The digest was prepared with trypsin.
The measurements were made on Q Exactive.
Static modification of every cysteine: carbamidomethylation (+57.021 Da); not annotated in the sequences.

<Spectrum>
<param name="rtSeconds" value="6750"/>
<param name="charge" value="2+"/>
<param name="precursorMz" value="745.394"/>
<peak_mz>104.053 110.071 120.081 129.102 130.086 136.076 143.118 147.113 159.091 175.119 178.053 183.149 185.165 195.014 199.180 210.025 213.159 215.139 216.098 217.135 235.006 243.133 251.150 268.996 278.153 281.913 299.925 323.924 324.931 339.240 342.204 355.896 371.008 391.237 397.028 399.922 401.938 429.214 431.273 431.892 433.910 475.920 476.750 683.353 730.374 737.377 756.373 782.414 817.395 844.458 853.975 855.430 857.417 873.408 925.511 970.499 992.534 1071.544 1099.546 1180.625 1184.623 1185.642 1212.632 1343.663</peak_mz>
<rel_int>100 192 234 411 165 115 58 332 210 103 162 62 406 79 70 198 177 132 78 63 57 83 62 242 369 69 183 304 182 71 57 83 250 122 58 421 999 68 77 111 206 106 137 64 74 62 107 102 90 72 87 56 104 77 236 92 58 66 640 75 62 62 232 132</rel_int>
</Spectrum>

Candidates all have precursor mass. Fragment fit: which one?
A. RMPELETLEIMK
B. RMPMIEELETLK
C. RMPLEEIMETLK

Result: A, RMPELETLEIMK. b and y ion matches: 10 for A, 2 for B and 3 for C.

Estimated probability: 0.99
Peak assignments:
  104.053 immonium M
  129.102 y1-H2O+
  130.086 y1-NH3+
  147.113 y1+
  278.153 y2+
  391.237 y3+
  429.214 b7++
  476.750 b8-H2O++
  756.373 b6+
  857.417 b7+
  970.499 b8+
  1071.544 a9+
  1099.546 b9+
  1184.623 y10-H2O+
  1212.632 b10+
  1343.663 b11+